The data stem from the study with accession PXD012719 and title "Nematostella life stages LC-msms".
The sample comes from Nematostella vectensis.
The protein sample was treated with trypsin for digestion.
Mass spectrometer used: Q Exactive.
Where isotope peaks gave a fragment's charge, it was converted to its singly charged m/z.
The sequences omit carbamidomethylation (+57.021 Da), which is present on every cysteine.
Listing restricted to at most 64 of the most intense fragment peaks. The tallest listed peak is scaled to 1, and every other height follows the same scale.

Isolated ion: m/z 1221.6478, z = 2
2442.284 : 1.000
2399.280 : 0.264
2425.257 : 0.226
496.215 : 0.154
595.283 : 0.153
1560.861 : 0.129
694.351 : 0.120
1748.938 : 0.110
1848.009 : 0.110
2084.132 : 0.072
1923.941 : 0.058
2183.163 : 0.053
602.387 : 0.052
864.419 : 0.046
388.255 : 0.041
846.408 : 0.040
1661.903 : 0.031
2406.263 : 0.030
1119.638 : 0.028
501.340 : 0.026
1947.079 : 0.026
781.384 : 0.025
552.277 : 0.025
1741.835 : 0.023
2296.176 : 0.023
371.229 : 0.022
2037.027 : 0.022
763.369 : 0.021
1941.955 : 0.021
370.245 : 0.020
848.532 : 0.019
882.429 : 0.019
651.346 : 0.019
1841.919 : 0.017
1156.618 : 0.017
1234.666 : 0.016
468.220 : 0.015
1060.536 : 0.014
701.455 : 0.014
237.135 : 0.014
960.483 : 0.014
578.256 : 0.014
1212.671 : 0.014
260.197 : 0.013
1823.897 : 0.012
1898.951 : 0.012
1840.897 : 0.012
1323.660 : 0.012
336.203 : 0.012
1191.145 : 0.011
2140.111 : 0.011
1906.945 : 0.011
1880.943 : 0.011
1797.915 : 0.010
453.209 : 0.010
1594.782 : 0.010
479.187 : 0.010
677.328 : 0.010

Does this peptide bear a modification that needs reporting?
Yes, it is modified: carbamylation on the N-terminus.

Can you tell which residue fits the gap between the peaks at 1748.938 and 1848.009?
Observed 99.071, residue mass 99.068, matched to valine (V).

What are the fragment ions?
y2 at 260.197 | y3 at 388.255 | y4 at 501.340 | y5 at 602.387 | y6 at 701.455 | y10 at 1119.638 | y11 at 1234.666 | y14 at 1560.861 | y15 at 1661.903 | y16 at 1748.938 | y17 at 1848.009 | y18 at 1947.079 | y19 at 2084.132 | y21 2+ at 1156.618 | b4 at 496.215 | b5 at 595.283 | b6 at 694.351 | b7 at 781.384 | b8 at 882.429 | b12 at 1323.660 | b15 at 1594.782 | b16 at 1741.835 | b17 at 1840.897 | b18 at 1941.955 | b21 at 2296.176 | y3-H2O at 370.245 | y3-NH3 at 371.229 | b7-H2O at 763.369 | b8-H2O at 864.419 | b18-H2O at 1923.941 | b19-H2O at 2037.027 | a4 at 468.220 | precursor at 2442.284 | int VH at 237.135 | int VHV at 336.203

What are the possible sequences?
[+43.0058]-SEVHVVSTPTKDAAEFVTIQLK
Conf.: 0.85

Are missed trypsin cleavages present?
The number of missed sites is 1: after K11.